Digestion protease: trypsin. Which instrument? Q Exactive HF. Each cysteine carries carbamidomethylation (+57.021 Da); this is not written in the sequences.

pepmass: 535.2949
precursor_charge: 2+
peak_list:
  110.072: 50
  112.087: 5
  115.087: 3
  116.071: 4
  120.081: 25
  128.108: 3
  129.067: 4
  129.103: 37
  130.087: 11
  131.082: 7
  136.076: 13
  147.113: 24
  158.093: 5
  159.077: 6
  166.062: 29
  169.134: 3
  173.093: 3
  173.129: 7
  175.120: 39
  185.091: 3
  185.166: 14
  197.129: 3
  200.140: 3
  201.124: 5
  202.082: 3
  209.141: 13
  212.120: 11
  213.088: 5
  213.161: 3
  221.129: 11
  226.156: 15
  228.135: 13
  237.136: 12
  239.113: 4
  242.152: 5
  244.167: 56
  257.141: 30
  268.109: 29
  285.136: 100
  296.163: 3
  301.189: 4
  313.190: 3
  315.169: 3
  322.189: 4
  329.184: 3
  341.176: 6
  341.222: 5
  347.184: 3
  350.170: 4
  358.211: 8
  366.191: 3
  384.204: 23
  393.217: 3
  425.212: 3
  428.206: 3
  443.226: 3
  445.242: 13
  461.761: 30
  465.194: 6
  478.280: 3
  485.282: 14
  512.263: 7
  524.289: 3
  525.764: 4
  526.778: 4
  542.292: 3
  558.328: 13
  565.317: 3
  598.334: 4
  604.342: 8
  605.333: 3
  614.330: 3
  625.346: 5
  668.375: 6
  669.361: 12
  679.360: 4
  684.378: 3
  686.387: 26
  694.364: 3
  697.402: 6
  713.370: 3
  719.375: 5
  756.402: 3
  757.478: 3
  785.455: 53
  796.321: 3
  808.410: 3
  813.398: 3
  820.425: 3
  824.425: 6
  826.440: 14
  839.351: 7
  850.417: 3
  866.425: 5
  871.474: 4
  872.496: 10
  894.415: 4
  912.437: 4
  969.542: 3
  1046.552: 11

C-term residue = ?
The residue is lysine (K).

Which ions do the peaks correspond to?
mz,ion
147.113,y1
244.167,y2
358.211,y3
445.242,y4
558.328,y5
686.387,y6
785.455,y7
461.761,y8^2
285.136,b2
384.204,b3
512.263,b4
625.346,b5
129.103,y1-H2O
130.087,y1-NH3
226.156,y2-H2O
668.375,y6-H2O
669.361,y6-NH3
366.191,b3-H2O
694.364,b6-H2O
808.410,b7-H2O
257.141,a2
526.778,p-NH3^2
173.129,internal-LS-CO
200.140,internal-VQ-CO
201.124,internal-LS
202.082,internal-SN
209.141,internal-HV-CO
228.135,internal-VQ
237.136,internal-HV
242.152,internal-QL
315.169,internal-LSN
329.184,internal-QLS
341.222,internal-VQL
443.226,internal-QLSN
478.280,internal-HVQL
110.072,Imm-H
120.081,Imm-F

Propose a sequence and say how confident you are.
FHVQLSNPK
Probability correct: 99%

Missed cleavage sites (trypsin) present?
There are none.

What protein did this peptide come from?
Integrin beta-4 (ITGB4, P16144), residues 1079 to 1087.

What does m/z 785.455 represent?
Ion: y7. m/z: 785.455. Corresponds to the last 7 residues (VQLSNPK), charge 1+.

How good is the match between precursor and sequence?
The computed m/z is 535.2931; the error is therefore +3.4 ppm.